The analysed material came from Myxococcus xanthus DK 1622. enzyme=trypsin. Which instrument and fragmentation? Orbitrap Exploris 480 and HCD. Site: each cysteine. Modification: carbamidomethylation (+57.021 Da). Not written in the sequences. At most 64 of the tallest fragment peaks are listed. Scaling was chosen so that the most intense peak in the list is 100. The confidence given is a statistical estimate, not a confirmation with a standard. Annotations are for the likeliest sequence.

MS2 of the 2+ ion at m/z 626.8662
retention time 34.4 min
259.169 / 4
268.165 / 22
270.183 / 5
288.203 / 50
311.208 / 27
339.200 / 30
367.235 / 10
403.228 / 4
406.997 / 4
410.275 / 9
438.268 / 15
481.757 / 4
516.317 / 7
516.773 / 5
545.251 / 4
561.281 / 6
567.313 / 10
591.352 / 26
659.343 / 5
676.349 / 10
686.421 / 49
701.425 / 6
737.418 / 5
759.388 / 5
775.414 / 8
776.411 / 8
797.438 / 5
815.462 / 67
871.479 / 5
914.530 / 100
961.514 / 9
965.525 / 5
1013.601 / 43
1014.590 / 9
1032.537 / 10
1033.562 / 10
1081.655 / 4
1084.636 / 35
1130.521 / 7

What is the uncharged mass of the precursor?
Applying (m/z − 1.00728) × 2 yields 1251.718 Da.

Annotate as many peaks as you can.
288.203 [y2] | 403.228 [y3] | 516.317 [y4] | 686.421 [y6] | 815.462 [y7] | 914.530 [y8] | 1013.601 [y9] | 1084.636 [y10] | 591.352 [y11^2] | 339.200 [b4] | 438.268 [b5] | 567.313 [b6] | 737.418 [b8] | 965.525 [b10] | 311.208 [a4] | 410.275 [a5] | 268.165 [internal-PAV] | 270.183 [internal-AVV] | 367.235 [internal-PAVV]

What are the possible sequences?
  APAVVEGLLDLR, probability 0.99